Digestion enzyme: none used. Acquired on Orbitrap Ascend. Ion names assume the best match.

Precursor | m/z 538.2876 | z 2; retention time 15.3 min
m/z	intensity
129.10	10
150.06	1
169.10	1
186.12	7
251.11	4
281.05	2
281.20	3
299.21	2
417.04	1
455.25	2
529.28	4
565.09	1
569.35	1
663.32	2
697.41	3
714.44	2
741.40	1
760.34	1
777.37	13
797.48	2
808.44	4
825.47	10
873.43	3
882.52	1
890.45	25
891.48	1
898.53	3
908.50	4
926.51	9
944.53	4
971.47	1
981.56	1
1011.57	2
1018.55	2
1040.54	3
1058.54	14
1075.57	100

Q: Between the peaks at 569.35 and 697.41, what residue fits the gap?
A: gap=128.06; residue=glutamine (Q); residue mass=128.06

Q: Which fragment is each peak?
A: p 1075.57, y7 890.45, y6 777.37, b7 825.47, b8 926.51, b2 186.12, p-H2O^2 529.28, b8-H2O 908.50, b7-NH3 808.44, y2 251.11, a8 898.53, y7-NH3 873.43, b6 697.41, b3-H2O 281.20, y8 1018.55, b3 299.21, a7 797.48, y5 663.32, b8-NH3^2 455.25, b5 569.35, y1 150.06, y6-NH3 760.34, b2-NH3 169.10

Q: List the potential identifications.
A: GKLNRQQTM (high)

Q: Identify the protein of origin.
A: Protein TANC1 (TANC1, Q9C0D5), residues 852 to 860.

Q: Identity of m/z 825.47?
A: The peak at m/z 825.47 is assigned to b7, which represents the first 7 residues (GKLNRQQ), charge 1+.

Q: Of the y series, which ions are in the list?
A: y1, y2, y5, y6, y7 and y8.

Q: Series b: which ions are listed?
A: b2, b3, b5, b6, b7 and b8.